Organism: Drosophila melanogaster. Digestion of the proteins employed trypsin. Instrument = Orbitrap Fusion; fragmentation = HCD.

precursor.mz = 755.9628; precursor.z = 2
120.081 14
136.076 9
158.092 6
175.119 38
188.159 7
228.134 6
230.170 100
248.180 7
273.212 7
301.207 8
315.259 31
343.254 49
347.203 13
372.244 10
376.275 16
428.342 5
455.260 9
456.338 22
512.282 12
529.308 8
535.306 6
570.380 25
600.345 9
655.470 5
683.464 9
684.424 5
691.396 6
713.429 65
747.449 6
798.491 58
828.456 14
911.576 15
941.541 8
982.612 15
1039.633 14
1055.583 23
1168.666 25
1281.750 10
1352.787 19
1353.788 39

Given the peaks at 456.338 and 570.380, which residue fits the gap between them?
Observed 114.042, residue mass 114.043, matched to asparagine (N).

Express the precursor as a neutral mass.
1509.911 Da = 2 × (m/z − 1.00728).

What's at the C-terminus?
It is arginine (R).

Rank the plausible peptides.
(tmt)-LINIDIAGPTVR
Confidence: 99%
Alternatives: none found

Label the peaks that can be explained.
y1 175.119 | y5 529.308 | y6 600.345 | y7 713.429 | y8 828.456 | y9 941.541 | y10 1055.583 | y11 1168.666 | b1 343.254 | b2 456.338 | b3 570.380 | b4 683.464 | b5 798.491 | b6 911.576 | b7 982.612 | b8 1039.633 | y1-NH3 158.092 | y4-NH3 455.260 | y5-NH3 512.282 | a1 315.259 | a2 428.342 | a4 655.470 | precursor-NH3 2+ 747.449 | int IN 228.134 | cleaved tag 230.170

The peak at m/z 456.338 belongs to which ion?
Identity of m/z 456.338: b2 - the first 2 residues (LI), charge 1+.

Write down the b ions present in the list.
b1, b2, b3, b4, b5, b6, b7 and b8.